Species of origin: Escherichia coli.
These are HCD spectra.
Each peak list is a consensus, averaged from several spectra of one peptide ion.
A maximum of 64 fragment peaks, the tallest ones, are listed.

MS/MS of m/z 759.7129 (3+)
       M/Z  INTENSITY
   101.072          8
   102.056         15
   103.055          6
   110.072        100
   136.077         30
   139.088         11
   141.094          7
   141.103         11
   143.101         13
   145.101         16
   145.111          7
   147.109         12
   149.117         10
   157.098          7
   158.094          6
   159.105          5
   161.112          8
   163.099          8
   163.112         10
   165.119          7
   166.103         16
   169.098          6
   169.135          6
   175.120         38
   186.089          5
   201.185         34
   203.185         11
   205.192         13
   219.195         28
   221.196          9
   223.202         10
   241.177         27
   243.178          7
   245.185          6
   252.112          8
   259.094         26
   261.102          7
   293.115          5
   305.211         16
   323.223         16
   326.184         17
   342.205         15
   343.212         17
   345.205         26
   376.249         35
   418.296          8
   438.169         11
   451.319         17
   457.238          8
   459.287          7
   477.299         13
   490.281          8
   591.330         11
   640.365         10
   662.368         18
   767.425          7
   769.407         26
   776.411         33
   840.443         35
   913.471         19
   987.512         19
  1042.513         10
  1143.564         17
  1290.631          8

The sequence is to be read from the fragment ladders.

A neutral mass of 2276.117 Da follows from the precursor at m/z 759.7129 with charge 3+.

Series: y; read from: C-terminus; start: water plus a proton (19.018):
y1 175.120: +156.102 = R
y3 343.212: +168.092 = tentatively A + P, order unknown
y4 490.281: +147.069 = F
y5 591.330: +101.049 = T
y6 662.368: +71.038 = A
y7 776.411: +114.043 = N
y8 913.471: +137.060 = H
y9 1042.513: +129.042 = E
y10 1143.564: +101.051 = T
y11 1290.631: +147.067 = F
Subtract the last y ion from the whole peptide (MH+): 986.49 = residues not identified by this step

b ions read from the N-terminal end; the starting point is a proton (1.007):
b1 376.249: +375.242 = A with the terminal +304.21
b2 477.299: +101.050 = T
b3 640.365: +163.066 = Y
b4 769.407: +129.042 = E
b5 840.443: +71.036 = A
b6 987.512: +147.069 = F

These steps get as far as [iTRAQ8plex]-ATYEAFFTEHNATF<168.092>R, leaving the gaps open.

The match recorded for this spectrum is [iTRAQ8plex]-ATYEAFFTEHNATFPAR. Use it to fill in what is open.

- PA: calculated 168.090, observed 168.092
Its calculated mass is 2276.117 Da, and the precursor gives 2276.117.

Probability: 99%
Matched peaks:
| m/z | ion |
|---|---|
| 102.06 | imm E |
| 110.07 | imm H |
| 136.08 | imm Y |
| 141.10 | internal PA-CO |
| 158.09 | y(1)-NH3 |
| 169.10 | internal PA |
| 175.12 | y(1) |
| 186.09 | internal NA |
| 252.11 | internal HN |
| 293.12 | internal YE |
| 305.21 | tag ion |
| 326.18 | y(3)-NH3 |
| 343.21 | y(3) |
| 376.25 | b(1) |
| 457.24 | y(8)++ |
| 459.29 | b(2)-H2O |
| 477.30 | b(2) |
| 490.28 | y(4) |
| 591.33 | y(5) |
| 640.37 | b(3) |
| 662.37 | y(6) |
| 769.41 | b(4) |
| 776.41 | y(7) |
| 840.44 | b(5) |
| 913.47 | y(8) |
| 987.51 | b(6) |
| 1042.51 | y(9) |
| 1143.56 | y(10) |
| 1290.63 | y(11) |